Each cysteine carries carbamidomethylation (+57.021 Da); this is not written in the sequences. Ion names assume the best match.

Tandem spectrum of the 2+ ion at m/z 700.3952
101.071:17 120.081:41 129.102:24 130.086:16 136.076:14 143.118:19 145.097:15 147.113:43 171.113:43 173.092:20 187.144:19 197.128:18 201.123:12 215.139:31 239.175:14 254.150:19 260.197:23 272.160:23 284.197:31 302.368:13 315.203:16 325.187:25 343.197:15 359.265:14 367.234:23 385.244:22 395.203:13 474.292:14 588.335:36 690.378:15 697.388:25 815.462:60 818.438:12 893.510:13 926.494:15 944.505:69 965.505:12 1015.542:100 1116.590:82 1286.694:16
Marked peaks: 147.11 y1, 260.20 y2, 359.27 y3, 474.29 y4, 588.34 y5, 815.46 y7, 944.51 y8, 1015.54 y9, 1116.59 y10, 1286.69 y12, 171.11 b2, 284.20 b3, 385.24 b4, 926.49 b9, 129.10 y1-H2O, 130.09 y1-NH3, 367.23 b4-H2O, 143.12 a2, 145.10 int(TA-CO), 173.09 int(TA), 187.14 int(LT-CO), 197.13 int(LT-H2O), 215.14 int(LT), 254.15 int(GLT-H2O), 272.16 int(GLT), 343.20 int(GLTA)
Rank 1: LGLTAQ[Deamidated]NLNDVIK
Chance of being right: 0.99
PTMs: deamidation on Q6 | Chemical formula: C61H106N16O21 | Calculated monoisotopic mass: 1398.7718 Da | Matched intensity: 77% | Bond coverage: 11 of 12 | Residues whose order the peaks leave open: N7-L8

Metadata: The sample under study is from Legionella pneumophila. Digest: trypsin. For these measurements the instrument was Q Exactive and fragmentation was done by HCD.